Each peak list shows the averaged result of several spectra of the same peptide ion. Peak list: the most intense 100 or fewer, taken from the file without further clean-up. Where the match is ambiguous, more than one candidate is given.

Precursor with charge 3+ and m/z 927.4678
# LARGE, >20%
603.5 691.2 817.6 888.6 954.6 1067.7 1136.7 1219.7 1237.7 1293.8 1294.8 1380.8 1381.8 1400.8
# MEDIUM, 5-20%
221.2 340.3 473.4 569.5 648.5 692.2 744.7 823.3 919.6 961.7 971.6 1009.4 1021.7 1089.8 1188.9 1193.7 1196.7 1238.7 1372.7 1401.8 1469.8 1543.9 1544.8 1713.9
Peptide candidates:
- TFRPGDTITFTYSPELHDVVEVTR: 90%
Modified residues: none
Chemical formula: C125H190N32O40
Share of listed intensity explained: 90%
Backbone bonds with an ion: 11 of 23
Peaks accounted for:
| m/z | ion |
|---|---|
| 1293.8 | y11 |
| 954.6 | y8 |
| 817.6 | y7 |
| 1294.8 | y11 isotope |
| 691.2 | y12++ |
| 1380.8 | y12 |
| 888.6 | b8 |
| 1237.7 | b11 |
| 1067.7 | y9 |
| 603.5 | y5 |
| 1381.8 | y12 isotope |
| 1136.7 | b10 |
| 1219.7 | b11-H2O |
| 1400.8 | b12 |
| 971.6 | b9-H2O |
| 1196.7 | y10 |
| 1238.7 | b11 isotope |
| 1543.9 | y13 |
| 1089.8 | b19++ |
| 221.2 | a2 |
| 744.7 | b13++ |
| 1544.8 | y13 isotope |
| 1372.7 | a12 |
| 1401.8 | b12 isotope |
| 1713.9 | b15 |
| 1469.8 | b13-H2O |
| 823.3 | y14++ |
| 1188.9 | y21++ |
| 961.7 | a9 |

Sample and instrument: Sample source (organism): Zea mays. Fragmentation method: HCD. Low-resolution MS/MS; allow 0.5 m/z on fragment masses.